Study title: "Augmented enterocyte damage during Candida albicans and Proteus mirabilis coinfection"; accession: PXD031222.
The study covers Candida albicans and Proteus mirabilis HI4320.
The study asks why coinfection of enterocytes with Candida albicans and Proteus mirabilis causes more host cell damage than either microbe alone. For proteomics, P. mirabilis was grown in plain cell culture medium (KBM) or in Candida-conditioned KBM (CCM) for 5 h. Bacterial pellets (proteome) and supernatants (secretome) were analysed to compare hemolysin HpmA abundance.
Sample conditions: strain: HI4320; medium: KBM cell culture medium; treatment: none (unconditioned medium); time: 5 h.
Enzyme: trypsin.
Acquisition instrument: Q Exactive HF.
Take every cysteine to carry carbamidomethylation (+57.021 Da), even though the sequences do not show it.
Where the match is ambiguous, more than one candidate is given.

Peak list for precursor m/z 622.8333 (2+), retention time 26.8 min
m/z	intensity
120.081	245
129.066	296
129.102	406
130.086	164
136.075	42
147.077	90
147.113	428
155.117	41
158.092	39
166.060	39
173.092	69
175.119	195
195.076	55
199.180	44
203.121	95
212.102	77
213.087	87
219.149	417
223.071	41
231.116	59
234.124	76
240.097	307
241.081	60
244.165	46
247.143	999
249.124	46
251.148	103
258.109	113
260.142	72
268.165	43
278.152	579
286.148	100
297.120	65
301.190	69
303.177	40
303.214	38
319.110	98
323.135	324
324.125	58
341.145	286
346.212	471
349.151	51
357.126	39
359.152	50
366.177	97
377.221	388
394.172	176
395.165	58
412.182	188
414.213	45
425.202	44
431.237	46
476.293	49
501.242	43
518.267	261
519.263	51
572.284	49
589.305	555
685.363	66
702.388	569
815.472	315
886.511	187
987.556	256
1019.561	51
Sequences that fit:
- EQTALLASQQR, 0.99
Mods: none
Monoisotopic mass: 1243.6521 Da
Error: -0.0 ppm
Share of listed intensity explained: 36%
Backbone bonds with an ion: 9 of 10
From protein: Membrane protein (PMI2949, B4EZQ1)
Taxon: Proteus mirabilis
Precursor neutral mass: 1243.652 Da
Peak assignments: {"y_1+": 175.119, "y_2+": 303.177, "y_3+": 431.237, "y_4+": 518.267, "y_5+": 589.305, "y_6+": 702.388, "y_7+": 815.472, "y_8+": 886.511, "y_9+": 987.556, "b_2+": 258.109, "b_3+": 359.152, "y_1-NH3+": 158.092, "y_2-NH3+": 286.148, "y_3-NH3+": 414.213, "y_4-NH3+": 501.242, "y_5-NH3+": 572.284, "y_6-NH3+": 685.363, "b_2-H2O+": 240.097, "b_2-NH3+": 241.081, "b_3-H2O+": 341.145, "b_4-H2O+": 412.182}